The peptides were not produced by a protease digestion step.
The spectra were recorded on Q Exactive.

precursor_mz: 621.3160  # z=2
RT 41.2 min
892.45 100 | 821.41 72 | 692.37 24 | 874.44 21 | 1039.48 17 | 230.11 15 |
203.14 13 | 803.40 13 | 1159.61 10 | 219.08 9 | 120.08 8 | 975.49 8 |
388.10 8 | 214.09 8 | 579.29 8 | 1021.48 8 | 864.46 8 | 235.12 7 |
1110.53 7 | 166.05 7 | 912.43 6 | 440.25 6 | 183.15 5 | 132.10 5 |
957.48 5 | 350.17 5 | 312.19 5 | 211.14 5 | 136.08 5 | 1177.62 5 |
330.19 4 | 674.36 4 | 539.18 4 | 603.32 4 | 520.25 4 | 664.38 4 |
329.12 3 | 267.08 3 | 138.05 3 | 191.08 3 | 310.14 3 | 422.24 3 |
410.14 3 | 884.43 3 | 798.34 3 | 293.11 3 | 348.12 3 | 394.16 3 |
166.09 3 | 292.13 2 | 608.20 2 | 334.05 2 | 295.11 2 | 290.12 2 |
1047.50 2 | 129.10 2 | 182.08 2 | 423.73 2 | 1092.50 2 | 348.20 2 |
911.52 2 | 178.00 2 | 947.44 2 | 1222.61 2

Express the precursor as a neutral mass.
That works out to 1240.617 Da: (m/z − 1.00728) × 2.

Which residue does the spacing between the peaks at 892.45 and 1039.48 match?
Subtraction gives 147.03, which matches the residue mass of methionine (M) with oxidation (147.04).

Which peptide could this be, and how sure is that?
HPISSGLEAM[Oxidation]AL, confident, 99%

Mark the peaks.
y1: 132.10
PI-CO internal: 183.15
AM[Oxidation]-CO internal: 191.08
y2: 203.14
PI internal: 211.14
AM[Oxidation] internal: 219.08
b2: 235.12
AM[Oxidation]A internal: 290.12
b3-H2O: 330.19
EAM[Oxidation] internal: 348.12
b3: 348.20
y3: 350.17
b10^2: 520.25
b6: 579.29
a7: 664.38
b7-H2O: 674.36
b7: 692.37
b8-H2O: 803.40
b8: 821.41
a9: 864.46
b9-H2O: 874.44
b9: 892.45
b10-CH4SO: 975.49
b10-H2O: 1021.48
b10: 1039.48
b11-H2O: 1092.50
b11: 1110.53

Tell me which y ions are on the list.
y1, y2 and y3.

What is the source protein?
E3 ubiquitin-protein ligase CBL (CBL, P22681), residues 213 to 224.

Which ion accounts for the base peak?
You are looking at b9 at m/z 892.45, which corresponds to the first 9 residues (HPISSGLEA), charge 1+.

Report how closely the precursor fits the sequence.
Computed m/z 621.3134, giving +4.2 ppm error.